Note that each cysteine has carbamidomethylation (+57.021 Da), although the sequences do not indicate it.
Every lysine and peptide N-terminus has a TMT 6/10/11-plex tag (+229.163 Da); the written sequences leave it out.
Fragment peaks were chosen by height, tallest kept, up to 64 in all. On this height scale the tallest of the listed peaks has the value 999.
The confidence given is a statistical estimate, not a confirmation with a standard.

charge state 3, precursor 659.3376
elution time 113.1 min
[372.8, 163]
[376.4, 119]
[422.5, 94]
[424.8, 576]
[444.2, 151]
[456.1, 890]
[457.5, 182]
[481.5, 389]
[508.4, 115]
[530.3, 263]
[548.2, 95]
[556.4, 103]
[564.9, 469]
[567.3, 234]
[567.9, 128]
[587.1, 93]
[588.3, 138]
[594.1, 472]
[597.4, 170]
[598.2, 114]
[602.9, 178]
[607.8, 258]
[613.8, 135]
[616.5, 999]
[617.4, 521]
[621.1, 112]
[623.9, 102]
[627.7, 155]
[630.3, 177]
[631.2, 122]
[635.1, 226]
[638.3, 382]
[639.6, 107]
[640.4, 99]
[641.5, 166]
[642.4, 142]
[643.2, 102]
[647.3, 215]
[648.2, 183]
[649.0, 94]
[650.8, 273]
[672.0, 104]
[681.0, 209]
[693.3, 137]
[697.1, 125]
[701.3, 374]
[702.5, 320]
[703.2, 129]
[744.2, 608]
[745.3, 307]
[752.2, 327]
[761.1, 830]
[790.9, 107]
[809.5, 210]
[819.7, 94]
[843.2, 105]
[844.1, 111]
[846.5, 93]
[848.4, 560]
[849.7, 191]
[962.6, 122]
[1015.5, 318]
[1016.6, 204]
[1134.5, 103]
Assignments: {"y6++": 372.8, "y7++": 422.5, "y4": 456.1, "y9++": 508.4, "y10++": 564.9, "b8++": 567.3, "b3": 588.3, "y5": 616.5, "y5 M+1": 617.4, "y11++": 638.3, "b10++": 681.0, "b4": 701.3, "y6": 744.2, "y6 M+1": 745.3, "y13++": 752.2, "b11++": 761.1, "b12++": 809.5, "y7": 843.2, "b5": 848.4, "y9": 1015.5, "y9 M+1": 1016.6}
Proposed peptide: MLNIM(ox)LN(deam)GVQCPPSR
How sure: 90%
Other contenders: none
Elemental formula: C80[13C]4H143N22[15N]O25S3; Theoretical neutral mass: 1974.9892 Da; Mass error: +0.9 ppm; Matched intensity: 52%; Protein: Ribonuclease TUDOR 1 (PAPYR_394, A0ABQ8UVL2); Protein positions: 193-207; Neutral mass: 1974.991 Da; Order not fixed by the main ion series: M1-L2, N7-G8, P13-R15

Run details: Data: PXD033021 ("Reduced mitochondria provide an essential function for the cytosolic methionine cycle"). This one is from Paratrimastix pyriformis. The proteins were cleaved with trypsin. The instrument was Orbitrap Fusion, and the fragmentation method was CID. MS2 resolution: low (0.5 m/z tolerance).